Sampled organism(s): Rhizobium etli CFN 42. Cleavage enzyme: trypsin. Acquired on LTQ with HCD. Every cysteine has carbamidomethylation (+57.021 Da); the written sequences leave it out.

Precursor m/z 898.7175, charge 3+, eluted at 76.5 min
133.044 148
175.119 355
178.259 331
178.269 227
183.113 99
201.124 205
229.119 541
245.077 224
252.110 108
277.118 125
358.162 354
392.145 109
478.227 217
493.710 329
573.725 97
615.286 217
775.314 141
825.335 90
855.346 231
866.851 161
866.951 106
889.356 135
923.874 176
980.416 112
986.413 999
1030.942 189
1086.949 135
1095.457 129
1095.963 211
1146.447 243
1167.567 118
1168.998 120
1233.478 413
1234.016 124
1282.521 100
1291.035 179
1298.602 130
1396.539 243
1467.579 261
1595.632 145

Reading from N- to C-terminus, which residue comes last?
R, that is, arginine.

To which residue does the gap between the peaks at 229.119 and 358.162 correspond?
Delta = 129.043; match: glutamate (E) (residue mass 129.043).

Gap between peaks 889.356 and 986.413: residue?
With a residue mass of 97.053, proline (P) matches the gap of 97.057.

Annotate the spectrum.
y8+: 986.413
b2+: 229.119
y10+: 1233.478
y1+: 175.119
b3+: 358.162
y8++: 493.710
y12+: 1467.579
y9+: 1146.447
y11+: 1396.539
int(DE): 245.077
y5+: 615.286
y4+: 478.227
y18++ 13C: 1095.963
a2+: 201.124
y17++: 1030.942
y21++: 1291.035
y15++: 923.874
y14++: 866.851
immonium C(cam): 133.044
y13+: 1595.632
y6+: 775.314
y18-NH3++: 1086.949
y7+: 889.356
b11+: 1298.602
y18++: 1095.457
int(EF): 277.118
y19++: 1168.998
y16++: 980.416
int(DEF): 392.145
int(NH): 252.110
y21-NH3++: 1282.521
y9++: 573.725

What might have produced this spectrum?
1. IDEFETINHQAYSCPNCHSTDR: almost certain, 99%

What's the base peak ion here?
At m/z 986.413 the ion is y8+, which denotes the last 8 residues (PNCHSTDR), charge 1+.

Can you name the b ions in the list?
b2, b3 and b11.